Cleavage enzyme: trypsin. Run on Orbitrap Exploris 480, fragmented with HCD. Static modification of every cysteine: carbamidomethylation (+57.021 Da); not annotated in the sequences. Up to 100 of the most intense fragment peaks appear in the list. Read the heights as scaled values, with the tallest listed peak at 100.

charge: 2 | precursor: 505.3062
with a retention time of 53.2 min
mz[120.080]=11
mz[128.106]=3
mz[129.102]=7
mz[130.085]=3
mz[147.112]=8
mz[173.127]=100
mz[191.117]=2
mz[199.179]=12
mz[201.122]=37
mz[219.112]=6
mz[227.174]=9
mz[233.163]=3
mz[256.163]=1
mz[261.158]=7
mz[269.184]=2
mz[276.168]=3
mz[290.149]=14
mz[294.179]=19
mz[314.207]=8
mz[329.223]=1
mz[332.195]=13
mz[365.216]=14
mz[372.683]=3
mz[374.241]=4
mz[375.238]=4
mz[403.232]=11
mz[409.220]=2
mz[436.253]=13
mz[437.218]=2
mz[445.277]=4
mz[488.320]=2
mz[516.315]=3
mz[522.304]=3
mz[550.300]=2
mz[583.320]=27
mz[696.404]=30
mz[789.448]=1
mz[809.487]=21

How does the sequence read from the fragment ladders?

In neutral form, the 2+ precursor at m/z 505.3062 has a mass of 1008.598 Da.

In the y series, reading runs from the C-terminus and begins at water plus a proton (19.018):
y1 147.112: +128.094 = K
y2 294.179: +147.067 = F
y3 365.216: +71.037 = A
y4 436.253: +71.037 = A
y5 583.320: +147.067 = F
y6 696.404: +113.084 = L/I
y7 809.487: +113.083 = L/I
Step from the final y ion to the whole peptide (MH+): 200.12 = tentatively L/I + S, or T + V, order unknown

Reading the b ions from the N-terminus, with a proton (1.007) as the start:
b2 201.122: +200.115 = tentatively L/I + S, or T + V, order unknown
b3 314.207: +113.085 = L/I

Together the steps give [200.115]LLFAAFK, with each open stretch written as its mass. Read L as L or I.

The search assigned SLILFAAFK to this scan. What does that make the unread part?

SL weighs 200.116, for the gap of 200.115.
Peptide mass: 1008.601 Da (calculated).

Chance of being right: 0.99
Explained peaks:
147.112 y1
294.179 y2
365.216 y3
436.253 y4
583.320 y5
696.404 y6
809.487 y7
201.122 b2
314.207 b3
129.102 y1-H2O
130.085 y1-NH3
276.168 y2-H2O
173.127 a2
191.117 int(FA-CO)
199.179 int(LI-CO)
219.112 int(FA)
227.174 int(LI)
233.163 int(LF-CO)
261.158 int(LF)
290.149 int(FAA)
332.195 int(LFA)
374.241 int(ILF)
403.232 int(LFAA)
437.218 int(FAAF)
445.277 int(ILFA)
120.080 imm. F